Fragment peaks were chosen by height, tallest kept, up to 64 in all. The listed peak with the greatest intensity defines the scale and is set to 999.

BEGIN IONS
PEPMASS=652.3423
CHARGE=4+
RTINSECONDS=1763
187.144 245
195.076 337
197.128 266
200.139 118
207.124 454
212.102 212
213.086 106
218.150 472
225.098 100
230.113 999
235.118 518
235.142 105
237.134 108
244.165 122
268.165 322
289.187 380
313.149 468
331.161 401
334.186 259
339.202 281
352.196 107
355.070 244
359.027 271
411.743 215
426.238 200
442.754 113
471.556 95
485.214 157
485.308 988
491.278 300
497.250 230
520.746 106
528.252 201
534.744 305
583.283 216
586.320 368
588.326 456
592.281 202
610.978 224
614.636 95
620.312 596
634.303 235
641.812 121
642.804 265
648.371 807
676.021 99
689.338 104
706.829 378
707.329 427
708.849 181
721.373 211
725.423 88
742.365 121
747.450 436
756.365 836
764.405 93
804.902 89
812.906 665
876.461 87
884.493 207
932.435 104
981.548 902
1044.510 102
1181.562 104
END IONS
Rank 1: TQTIHSTYSHQQVIPHVYPVAAK picked at isotope +1, probability 90%
Calculated mass: 2604.3449 Da | Share of listed intensity explained: 72% | Backbone bonds with an ion: 15 of 22 | Species: Homo sapiens | Neutral mass: 2605.340 Da (M+1 peak)
Annotated peaks: 230.113 = b_2 | 485.308 = y_5 | 981.548 = y_9 | 756.365 = b_13++ | 648.371 = y_6 | 812.906 = b_14++ | 620.312 = b_16+++ | 235.118 = int(PH) | 218.150 = y_2 | 313.149 = b_3-H2O | 207.124 = int(PH-CO) | 747.450 = y_7 | 707.329 = b_12++ isotope | 331.161 = b_3 | 289.187 = y_3 | 706.829 = b_12++ | 268.165 = int(PVA) | 491.278 = y_9++ | 339.202 = int(PVAA) | 197.128 = int(PV) | 642.804 = b_11++ | 334.186 = int(PHV) | 497.250 = int(PHVY) | 212.102 = b_2-H2O | 721.373 = y_19+++ | 884.493 = y_8 | 426.238 = b_4-H2O | 200.139 = y_2-H2O | 442.754 = y_8++ | 237.134 = int(HV) | 352.196 = int(TIH) | 213.086 = b_2-NH3 | 932.435 = b_8 | 225.098 = int(HS) | 471.556 = b_12+++ | 725.423 = y_13++

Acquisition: The biological material was derived from Homo sapiens. Sample details: clinical group: rheumatoid arthritis; material: CD56+ NK cells; treatment: tocilizumab; time: 4 months; method: LC-MS/MS Q Exactive. Cleaved with trypsin. The technique used to fragment the peptides was HCD.